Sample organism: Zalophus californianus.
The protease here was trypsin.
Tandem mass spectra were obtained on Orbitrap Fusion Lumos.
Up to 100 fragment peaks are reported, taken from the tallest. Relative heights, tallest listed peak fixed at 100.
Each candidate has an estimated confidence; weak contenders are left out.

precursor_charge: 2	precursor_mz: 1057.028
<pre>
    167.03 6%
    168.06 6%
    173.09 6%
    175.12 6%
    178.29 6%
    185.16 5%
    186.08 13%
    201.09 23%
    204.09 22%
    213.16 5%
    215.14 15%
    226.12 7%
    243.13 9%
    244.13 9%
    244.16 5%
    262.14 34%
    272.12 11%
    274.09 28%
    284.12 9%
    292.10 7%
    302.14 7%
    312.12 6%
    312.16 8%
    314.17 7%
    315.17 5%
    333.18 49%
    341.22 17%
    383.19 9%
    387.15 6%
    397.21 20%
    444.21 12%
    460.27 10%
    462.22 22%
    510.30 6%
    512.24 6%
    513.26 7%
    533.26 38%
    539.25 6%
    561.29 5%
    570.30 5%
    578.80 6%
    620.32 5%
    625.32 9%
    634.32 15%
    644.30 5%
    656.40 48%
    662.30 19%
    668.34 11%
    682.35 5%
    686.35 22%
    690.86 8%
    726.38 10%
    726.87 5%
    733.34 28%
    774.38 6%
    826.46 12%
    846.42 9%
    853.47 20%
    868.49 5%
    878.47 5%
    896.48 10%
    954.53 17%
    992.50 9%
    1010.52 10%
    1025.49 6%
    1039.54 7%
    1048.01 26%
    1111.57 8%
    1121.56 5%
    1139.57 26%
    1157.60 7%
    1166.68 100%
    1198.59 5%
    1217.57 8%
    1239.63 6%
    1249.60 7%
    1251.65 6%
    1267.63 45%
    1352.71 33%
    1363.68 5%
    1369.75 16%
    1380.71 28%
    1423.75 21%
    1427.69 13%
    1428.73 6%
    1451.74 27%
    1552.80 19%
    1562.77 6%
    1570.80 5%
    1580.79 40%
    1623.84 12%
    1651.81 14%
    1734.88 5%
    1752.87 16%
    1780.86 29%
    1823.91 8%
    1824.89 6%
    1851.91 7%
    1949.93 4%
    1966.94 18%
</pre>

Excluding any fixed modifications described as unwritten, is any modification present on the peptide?
No, there is none to report.

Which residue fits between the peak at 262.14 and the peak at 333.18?
The step is 71.04; alanine (A) has residue mass 71.04 and matches it.

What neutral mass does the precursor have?
That works out to 2112.041 Da: (m/z − 1.00728) × 2.

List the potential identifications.
* ELSAERPLNEQIAEAEADK 0.99

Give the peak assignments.
173.09 -> int(AE-CO), 201.09 -> int(AE), 215.14 -> a2+, 243.13 -> b2+, 244.13 -> y2-H2O+, 262.14 -> y2+, 272.12 -> int(AEA), 312.16 -> b3-H2O+, 314.17 -> int(IAE), 315.17 -> y3-H2O+, 333.18 -> y3+, 383.19 -> b4-H2O+, 387.15 -> int(AEAD), 444.21 -> y4-H2O+, 462.22 -> y4+, 512.24 -> b5-H2O+, 533.26 -> y5+, 570.30 -> b10++, 625.32 -> b11-H2O++, 634.32 -> b11++, 662.30 -> y6+, 668.34 -> b6-H2O+, 682.35 -> b12-NH3++, 686.35 -> b6+, 690.86 -> b12++, 726.38 -> b13++, 733.34 -> y7+, 846.42 -> y8+, 868.49 -> a8+, 878.47 -> b8-H2O+, 896.48 -> b8+, 992.50 -> y18++, 1010.52 -> b9+, 1048.01 -> precursor-H2O++, 1111.57 -> a10+, 1121.56 -> b10-H2O+, 1139.57 -> b10+, 1217.57 -> y11+, 1239.63 -> a11+, 1249.60 -> b11-H2O+, 1267.63 -> b11+, 1352.71 -> a12+, 1363.68 -> b12-NH3+, 1380.71 -> b12+, 1423.75 -> a13+, 1427.69 -> y13+, 1451.74 -> b13+, 1552.80 -> a14+, 1562.77 -> b14-H2O+, 1580.79 -> b14+, 1623.84 -> a15+, 1651.81 -> b15+, 1752.87 -> a16+, 1780.86 -> b16+, 1823.91 -> a17+, 1851.91 -> b17+, 1949.93 -> b18-NH3+, 1966.94 -> b18+

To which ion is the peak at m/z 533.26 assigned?
The ion y5+ accounts for m/z 533.26: the last 5 residues (AEADK), charge 1+.

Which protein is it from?
Secretogranin-3 (SCG3, A0A6J2AZ47), residues 38 to 56.

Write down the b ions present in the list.
b2, b6, b8, b9, b10, b11, b12, b13, b14, b15, b16, b17 and b18.

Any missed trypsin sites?
Zero missed sites.